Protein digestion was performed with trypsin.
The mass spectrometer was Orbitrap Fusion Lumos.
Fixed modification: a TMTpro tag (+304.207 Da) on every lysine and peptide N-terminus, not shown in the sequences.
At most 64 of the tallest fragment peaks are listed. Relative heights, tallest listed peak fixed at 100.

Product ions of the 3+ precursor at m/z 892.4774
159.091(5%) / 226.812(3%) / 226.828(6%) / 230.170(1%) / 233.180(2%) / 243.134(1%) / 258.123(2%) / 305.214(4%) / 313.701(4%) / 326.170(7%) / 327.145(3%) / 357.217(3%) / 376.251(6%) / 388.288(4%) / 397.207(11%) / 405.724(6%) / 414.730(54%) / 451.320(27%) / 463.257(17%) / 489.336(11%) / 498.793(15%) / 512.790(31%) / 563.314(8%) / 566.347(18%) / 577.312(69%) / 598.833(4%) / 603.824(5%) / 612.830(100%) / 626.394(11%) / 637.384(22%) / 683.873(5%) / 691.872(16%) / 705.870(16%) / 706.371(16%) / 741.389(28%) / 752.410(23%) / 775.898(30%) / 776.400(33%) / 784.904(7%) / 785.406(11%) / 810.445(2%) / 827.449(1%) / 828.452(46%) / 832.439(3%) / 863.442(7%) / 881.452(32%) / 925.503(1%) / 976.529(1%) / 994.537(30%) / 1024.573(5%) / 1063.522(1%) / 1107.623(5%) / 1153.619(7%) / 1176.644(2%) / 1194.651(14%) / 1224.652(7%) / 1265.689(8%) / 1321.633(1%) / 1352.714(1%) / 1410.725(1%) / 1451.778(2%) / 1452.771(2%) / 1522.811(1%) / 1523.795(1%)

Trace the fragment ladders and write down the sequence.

The precursor at m/z 892.4774, charge 3+, has a neutral mass of 2674.410 Da.

y series | from C-terminus | start H2O + H+ (19.018):
y1 451.320: +432.302 = K(+304.21)
y2 566.347: +115.027 = D
y3 637.384: +71.037 = A
y4 752.410: +115.026 = D
y5 881.452: +129.042 = E
y6 994.537: +113.085 = L/I
y7 1107.623: +113.086 = L/I
y8 1194.651: +87.028 = S
y9 1265.689: +71.038 = A
y10 1451.778: +186.089 = W
y11 1522.811: +71.033 = A
The gap from the last y ion to the whole peptide (MH+) is 1152.61, which corresponds to an unread stretch

The b ions, taken from the N-terminus, build up from a proton (1.007):
b1 376.251: +375.244 = A with the terminal +304.21
b2 489.336: +113.085 = L/I
b3 626.394: +137.058 = H
b5 828.452: +202.058 = a gap consistent with A + M, or C + V, or D + S
b6 925.503: +97.051 = P
b7 1024.573: +99.070 = V
b8 1153.619: +129.046 = E
b9 1224.652: +71.033 = A
b10 1410.725: +186.073 = W

Putting the steps together: ALH{202.058}PVEAWASLLEDADK. This is not a full sequence. I and L are not distinguished.

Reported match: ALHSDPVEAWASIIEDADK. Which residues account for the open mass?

The gap of 202.058 is SD, calculated 202.059.
The whole peptide comes to 2674.410 Da, against 2674.410 measured.

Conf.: 99%
Interpreted peaks: Imm-W (159.091) | IE internal (243.134) | AW internal (258.123) | tag ion (305.214) | b3²⁺ (313.701) | PVE internal (326.170) | b4²⁺ (357.217) | b1 (376.251) | PVEA internal (397.207) | b5-H2O²⁺ (405.724) | b5²⁺ (414.730) | y1 (451.320) | b6²⁺ (463.257) | b2 (489.336) | b7²⁺ (512.790) | y2 (566.347) | b8²⁺ (577.312) | b9-H2O²⁺ (603.824) | b9²⁺ (612.830) | b3 (626.394) | y3 (637.384) | b10²⁺ (705.870) | b10²⁺+i (706.371) | b11²⁺ (741.389) | y4 (752.410) | b12-H2O²⁺ (775.898) | b12-H2O²⁺+i (776.400) | b12²⁺ (784.904) | b12²⁺+i (785.406) | b5-H2O (810.445) | b5 (828.452) | b13-H2O²⁺ (832.439) | y5-H2O (863.442) | y5 (881.452) | b6 (925.503) | y6-H2O (976.529) | y6 (994.537) | b7 (1024.573) | y7 (1107.623) | b8 (1153.619) | y8-H2O (1176.644) | y8 (1194.651) | b9 (1224.652) | y9 (1265.689) | b10 (1410.725) | y10 (1451.778) | y10+i (1452.771) | y11 (1522.811)